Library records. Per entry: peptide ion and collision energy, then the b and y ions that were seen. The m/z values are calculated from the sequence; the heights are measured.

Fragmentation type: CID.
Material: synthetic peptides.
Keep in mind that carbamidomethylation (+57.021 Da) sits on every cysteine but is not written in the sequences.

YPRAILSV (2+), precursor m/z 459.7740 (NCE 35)
```
(205.118,539) [y2]
(261.123,10) [b2]
(301.176,10) [b5^2+]
(318.202,110) [y3]
(357.719,70) [b6^2+]
(378.242,90) [y7^2+]
(401.235,300) [b7^2+]
(417.224,40) [b3]
(431.286,60) [y4]
(488.262,20) [b4]
(601.346,300) [b5]
(658.425,50) [y6]
(714.430,999) [b6]
(755.477,40) [y7]
(801.462,380) [b7]
```

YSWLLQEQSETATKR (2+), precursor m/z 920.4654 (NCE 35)
```
(303.214,30) [y2]
(404.262,70) [y3]
(437.182,160) [b3]
(475.299,90) [y4]
(550.266,160) [b4]
(576.346,290) [y5]
(589.294,50) [y10^2+]
(645.836,180) [y11^2+]
(663.350,80) [b5]
(702.378,190) [y12^2+]
(705.389,140) [y6]
(791.409,80) [b6]
(792.421,430) [y7]
(795.418,460) [y13^2+]
(838.934,60) [y14^2+]
(1048.510,40) [b8]
(1049.522,719) [y9]
(1177.581,999) [y10]
(1264.584,20) [b10]
(1290.665,709) [y11]
(1365.632,20) [b11]
(1403.749,110) [y12]
(1436.669,20) [b12]
(1537.717,20) [b13]
(1665.812,10) [b14]
```

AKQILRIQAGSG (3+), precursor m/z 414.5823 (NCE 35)
```
(163.071,36) [y2]
(200.139,54) [b2]
(291.130,36) [y4]
(328.198,36) [b3]
(344.690,18) [y7^2+]
(355.737,89) [b6^2+]
(401.233,71) [y8^2+]
(476.309,214) [b8^2+]
(511.827,250) [b9^2+]
(521.804,36) [y10^2+]
(532.273,36) [y6]
(540.338,321) [b10^2+]
(554.366,250) [b5]
(583.854,999) [b11^2+]
```

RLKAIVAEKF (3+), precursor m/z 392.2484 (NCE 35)
```
(166.086,278) [y1]
(235.166,69) [b4^2+]
(247.634,28) [y4^2+]
(270.192,97) [b2]
(291.708,541) [b5^2+]
(294.181,153) [y2]
(297.168,194) [y5^2+]
(341.242,291) [b6^2+]
(353.710,69) [y6^2+]
(376.761,194) [b7^2+]
(398.287,361) [b3]
(423.224,139) [y3]
(441.282,166) [b8^2+]
(469.325,278) [b4]
(494.261,999) [y4]
(505.329,569) [b9^2+]
(582.409,208) [b5]
(593.329,763) [y5]
(681.477,42) [b6]
(706.413,42) [y6]
(752.514,42) [b7]
(777.451,14) [y7]
(881.557,111) [b8]
```

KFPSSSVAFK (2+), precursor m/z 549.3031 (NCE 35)
```
(276.171,150) [b2]
(294.181,10) [y2]
(411.721,90) [y8^2+]
(476.250,10) [b9^2+]
(485.256,210) [y9^2+]
(725.383,40) [y7]
(804.425,40) [b8]
(822.436,999) [y8]
(951.493,40) [b9]
(969.504,280) [y9]
```

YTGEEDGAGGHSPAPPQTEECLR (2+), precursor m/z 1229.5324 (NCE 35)
```
(448.234,20) [y3]
(577.276,40) [y4]
(695.252,20) [b6]
(706.319,20) [y5]
(807.367,50) [y6]
(882.410,250) [y17^2+]
(935.425,10) [y7]
(937.353,10) [b10]
(939.924,50) [y18^2+]
(1004.445,40) [y19^2+]
(1032.478,80) [y8]
(1068.966,20) [y20^2+]
(1074.412,230) [b11]
(1097.477,60) [y21^2+]
(1129.531,999) [y9]
(1148.001,20) [y22^2+]
(1161.444,310) [b12]
(1200.568,60) [y10]
(1258.497,20) [b13]
(1297.620,679) [y11]
(1329.534,450) [b14]
(1384.653,370) [y12]
(1426.587,20) [b15]
(1521.711,70) [y13]
(1578.733,40) [y14]
(1635.754,80) [y15]
(1651.698,30) [b17]
(1706.792,10) [y16]
(1763.813,80) [y17]
(1881.789,20) [b19]
```

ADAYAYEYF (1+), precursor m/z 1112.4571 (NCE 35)
```
(421.172,20) [b4]
(492.209,30) [b5]
(621.255,80) [y4]
(655.272,130) [b6]
(692.293,40) [y5]
(784.315,470) [b7]
(855.356,40) [y6]
(926.393,10) [y7]
(947.378,999) [b8]
```

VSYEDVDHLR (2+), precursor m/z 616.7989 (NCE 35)
```
(187.108,20) [b2]
(288.203,80) [y2]
(350.171,20) [b3]
(377.696,40) [y6^2+]
(425.262,240) [y3]
(442.217,60) [y7^2+]
(479.214,50) [b4]
(523.749,999) [y8^2+]
(540.289,310) [y4]
(567.265,769) [y9^2+]
(594.241,120) [b5]
(639.357,260) [y5]
(693.309,30) [b6]
(754.384,470) [y6]
(808.336,50) [b7]
(883.427,320) [y7]
(945.395,80) [b8]
(1046.490,250) [y8]
(1058.479,80) [b9]
(1133.522,70) [y9]
```

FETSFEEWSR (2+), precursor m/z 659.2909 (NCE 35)
```
(262.151,80) [y2]
(277.118,350) [b2]
(378.166,120) [b3]
(427.196,20) [y6^2+]
(448.230,210) [y3]
(465.198,40) [b4]
(521.235,110) [y8^2+]
(577.273,270) [y4]
(585.757,30) [y9^2+]
(612.266,80) [b5]
(706.315,460) [y5]
(741.309,60) [b6]
(853.384,340) [y6]
(870.352,60) [b7]
(940.416,350) [y7]
(1041.464,999) [y8]
(1056.431,50) [b8]
(1143.463,30) [b9]
(1170.506,30) [y9]
```

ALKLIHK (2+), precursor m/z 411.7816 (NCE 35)
```
(147.113,300) [y1]
(185.128,210) [b2]
(213.657,10) [b4^2+]
(255.674,30) [y4^2+]
(270.199,30) [b5^2+]
(284.172,200) [y2]
(313.223,90) [b3]
(319.721,569) [y5^2+]
(338.729,180) [b6^2+]
(376.263,410) [y6^2+]
(397.256,859) [y3]
(426.307,270) [b4]
(510.340,659) [y4]
(539.392,260) [b5]
(638.435,749) [y5]
(676.450,999) [b6]
(751.519,20) [y6]
```